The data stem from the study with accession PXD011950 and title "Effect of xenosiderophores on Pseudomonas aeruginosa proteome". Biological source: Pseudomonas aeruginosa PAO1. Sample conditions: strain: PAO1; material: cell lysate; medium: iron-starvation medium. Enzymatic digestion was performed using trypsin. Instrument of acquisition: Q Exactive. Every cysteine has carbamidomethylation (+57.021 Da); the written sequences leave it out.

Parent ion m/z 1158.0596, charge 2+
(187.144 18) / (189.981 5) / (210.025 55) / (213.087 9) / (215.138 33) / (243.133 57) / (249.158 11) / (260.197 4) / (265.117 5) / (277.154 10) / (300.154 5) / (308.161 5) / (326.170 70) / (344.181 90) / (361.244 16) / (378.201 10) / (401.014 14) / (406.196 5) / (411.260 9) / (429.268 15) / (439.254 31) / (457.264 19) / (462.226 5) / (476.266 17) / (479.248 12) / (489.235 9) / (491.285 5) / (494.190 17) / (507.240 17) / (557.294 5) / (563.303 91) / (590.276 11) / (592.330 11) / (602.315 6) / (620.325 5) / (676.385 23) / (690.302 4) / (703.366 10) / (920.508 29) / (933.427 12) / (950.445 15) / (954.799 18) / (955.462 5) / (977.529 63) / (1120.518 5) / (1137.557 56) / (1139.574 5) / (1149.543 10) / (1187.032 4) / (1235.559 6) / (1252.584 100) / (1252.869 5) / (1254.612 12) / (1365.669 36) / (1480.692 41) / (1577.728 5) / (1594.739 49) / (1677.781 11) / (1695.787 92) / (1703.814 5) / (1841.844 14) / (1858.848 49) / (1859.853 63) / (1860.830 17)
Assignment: IETLYTNDIDCGPFISDTLK
Estimated probability: 99%
Close rivals: none found
Modified residues: only the fixed ones
Formula: C102H159N23O36S
Precursor mass error: +0.3 ppm
Matched intensity: 83%
Bond coverage: 16 of 19
Organism: Pseudomonas aeruginosa
Order not fixed by the main ion series: I1-E2, P13-F14, L19-K20
Peak assignments:
(187.144 18) unassigned / (189.981 5) unassigned / (210.025 55) unassigned / (213.087 9) unassigned / (215.138 33) a2 / (243.133 57) b2 / (249.158 11) internal-LY-28 / (260.197 4) y2 / (265.117 5) internal-YT / (277.154 10) internal-LY / (300.154 5) unassigned / (308.161 5) unassigned / (326.170 70) b3-18 / (344.181 90) b3 / (361.244 16) y3 / (378.201 10) internal-TLY / (401.014 14) unassigned / (406.196 5) unassigned / (411.260 9) unassigned / (429.268 15) a4 / (439.254 31) b4-18 / (457.264 19) b4 / (462.226 5) unassigned / (476.266 17) y4 / (479.248 12) internal-TLYT / (489.235 9) unassigned / (491.285 5) unassigned / (494.190 17) internal-YTND / (507.240 17) internal-ETLY / (557.294 5) unassigned / (563.303 91) y5 / (590.276 11) unassigned / (592.330 11) a5 / (602.315 6) b5-18 / (620.325 5) b5 / (676.385 23) y6 / (690.302 4) unassigned / (703.366 10) b6-18 / (920.508 29) y8 / (933.427 12) b8-17 / (950.445 15) b8 / (954.799 18) unassigned / (955.462 5) unassigned / (977.529 63) y9 / (1120.518 5) unassigned / (1137.557 56) y10 / (1139.574 5) unassigned / (1149.543 10) prec-17^2 / (1187.032 4) unassigned / (1235.559 6) y11-17 / (1252.584 100) y11 / (1252.869 5) unassigned / (1254.612 12) unassigned / (1365.669 36) y12 / (1480.692 41) y13 / (1577.728 5) unassigned / (1594.739 49) y14 / (1677.781 11) y15-18 / (1695.787 92) y15 / (1703.814 5) unassigned / (1841.844 14) unassigned / (1858.848 49) y16 / (1859.853 63) y16 M+1 / (1860.830 17) unassigned